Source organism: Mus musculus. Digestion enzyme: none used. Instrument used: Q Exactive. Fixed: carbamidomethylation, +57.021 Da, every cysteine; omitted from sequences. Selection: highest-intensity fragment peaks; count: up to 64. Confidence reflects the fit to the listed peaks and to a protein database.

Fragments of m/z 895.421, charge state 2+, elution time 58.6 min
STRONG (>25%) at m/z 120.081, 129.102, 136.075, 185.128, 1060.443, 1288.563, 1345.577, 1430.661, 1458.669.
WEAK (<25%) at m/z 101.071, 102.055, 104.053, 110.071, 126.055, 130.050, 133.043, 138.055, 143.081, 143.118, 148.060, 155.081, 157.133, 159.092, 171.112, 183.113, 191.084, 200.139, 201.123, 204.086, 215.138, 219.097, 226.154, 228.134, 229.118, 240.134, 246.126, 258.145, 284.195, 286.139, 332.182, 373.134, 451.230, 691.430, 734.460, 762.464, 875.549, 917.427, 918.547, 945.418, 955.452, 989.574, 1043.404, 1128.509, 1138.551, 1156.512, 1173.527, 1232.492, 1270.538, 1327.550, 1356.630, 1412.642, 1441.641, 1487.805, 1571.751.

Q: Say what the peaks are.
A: 102.06 is E immonium, 104.05 is M immonium, 130.05 is y1-H2O, 143.12 is GI-CO internal, 148.06 is y1, 157.13 is IA-CO internal, 171.11 is GI internal, 185.13 is IA internal, 191.08 is a2, 200.14 is NL-CO internal, 201.12 is LD-CO internal, 219.10 is y2, 228.13 is NL internal, 229.12 is LD internal, 284.20 is GII internal, 286.14 is LDG internal, 332.18 is y3, 917.43 is a8, 945.42 is b8, 1043.40 is b9-NH3, 1060.44 is b9, 1156.51 is b10-NH3, 1173.53 is b10, 1270.54 is b11-H2O, 1288.56 is b11, 1327.55 is b12-H2O, 1345.58 is b12, 1430.66 is a13, 1441.64 is b13-NH3, 1458.67 is b13, 1571.75 is b14

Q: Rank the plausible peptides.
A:
  SMDNNRNLDLDGIIAE, very high

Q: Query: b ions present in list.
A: b8, b9, b10, b11, b12, b13 and b14.

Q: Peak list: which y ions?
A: y1, y2 and y3.

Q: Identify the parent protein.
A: Keratin, type II cytoskeletal 4 (Krt4, P07744), residues 304 to 319.